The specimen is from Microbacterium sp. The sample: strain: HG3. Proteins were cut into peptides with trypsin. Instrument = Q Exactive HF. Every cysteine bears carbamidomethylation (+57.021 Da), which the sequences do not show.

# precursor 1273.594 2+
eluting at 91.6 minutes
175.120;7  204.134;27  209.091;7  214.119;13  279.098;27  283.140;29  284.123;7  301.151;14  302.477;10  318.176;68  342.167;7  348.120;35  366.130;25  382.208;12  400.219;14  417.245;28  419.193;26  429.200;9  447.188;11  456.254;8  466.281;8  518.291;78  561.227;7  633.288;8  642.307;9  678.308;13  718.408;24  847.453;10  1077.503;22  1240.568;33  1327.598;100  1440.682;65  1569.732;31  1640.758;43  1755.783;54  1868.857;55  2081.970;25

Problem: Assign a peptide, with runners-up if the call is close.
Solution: YDSVGGVLDAEISYDDESITVNGK
Certainty: 0.90
Alternative assignments: YDSVGGVLDAEISYDEDSITVNGK, probability 0.10

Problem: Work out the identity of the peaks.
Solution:
y2	204.134
int. VN	214.119
b2	279.098
y3-NH3	301.151
y3	318.176
b3-H2O	348.120
b3	366.130
y4-NH3	400.219
y4	417.245
int. LDAE	429.200
b4-H2O	447.188
y5	518.291
b6-H2O	561.227
b7	678.308
y7	718.408
y8	847.453
y10	1077.503
y11	1240.568
y12	1327.598
y13	1440.682
y14	1569.732
y15	1640.758
y16	1755.783
y17	1868.857
y20	2081.970

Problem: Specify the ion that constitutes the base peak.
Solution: m/z 1327.598: y12, the last 12 residues (SYDDESITVNGK), charge 1+.

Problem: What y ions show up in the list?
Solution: y2, y3, y4, y5, y7, y8, y10, y11, y12, y13, y14, y15, y16, y17 and y20.

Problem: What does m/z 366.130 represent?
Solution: At m/z 366.130 the ion is b3, which denotes the first 3 residues (YDS), charge 1+.